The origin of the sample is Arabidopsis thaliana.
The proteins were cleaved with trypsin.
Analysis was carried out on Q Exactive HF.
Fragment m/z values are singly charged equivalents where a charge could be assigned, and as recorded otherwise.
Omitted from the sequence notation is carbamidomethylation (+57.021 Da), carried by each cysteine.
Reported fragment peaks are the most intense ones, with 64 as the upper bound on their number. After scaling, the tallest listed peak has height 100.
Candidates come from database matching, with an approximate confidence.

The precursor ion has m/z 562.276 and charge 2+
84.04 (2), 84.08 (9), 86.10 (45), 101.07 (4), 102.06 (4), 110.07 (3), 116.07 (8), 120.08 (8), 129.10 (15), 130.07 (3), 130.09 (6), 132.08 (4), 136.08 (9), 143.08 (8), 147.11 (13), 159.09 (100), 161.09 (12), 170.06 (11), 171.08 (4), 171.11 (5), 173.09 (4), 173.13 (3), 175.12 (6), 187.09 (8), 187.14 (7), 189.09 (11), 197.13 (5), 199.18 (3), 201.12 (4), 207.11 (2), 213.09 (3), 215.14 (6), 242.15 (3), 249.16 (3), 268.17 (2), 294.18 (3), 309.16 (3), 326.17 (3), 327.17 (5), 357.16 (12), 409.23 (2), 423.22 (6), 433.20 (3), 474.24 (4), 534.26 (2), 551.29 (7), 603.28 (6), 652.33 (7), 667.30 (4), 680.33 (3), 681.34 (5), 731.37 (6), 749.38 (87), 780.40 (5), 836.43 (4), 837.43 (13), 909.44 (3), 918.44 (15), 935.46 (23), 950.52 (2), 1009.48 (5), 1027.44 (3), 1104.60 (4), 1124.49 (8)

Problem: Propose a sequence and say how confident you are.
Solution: STWPTQFEK [0.99]

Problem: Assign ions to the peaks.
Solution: W immonium (159.09), y6 (749.38), y7 (935.46), y1-H2O (129.10), y7-NH3 (918.44), y1 (147.11), b3-H2O (357.16), a2 (161.09), b2 (189.09), K-NH3 immonium (84.08), F immonium (120.08), y4 (551.29), y5 (652.33), y6-H2O (731.37), internal PTQFE (603.28), y1-NH3 (130.09), y3 (423.22), internal PTQ (327.17), internal PTQF (474.24), Q immonium (101.07), E immonium (102.06), b2-H2O (171.08), internal PTQ-H2O (309.16), y4-NH3 (534.26), E-H2O immonium (84.04)

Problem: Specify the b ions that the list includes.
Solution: b2.

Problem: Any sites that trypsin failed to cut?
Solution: No missed sites.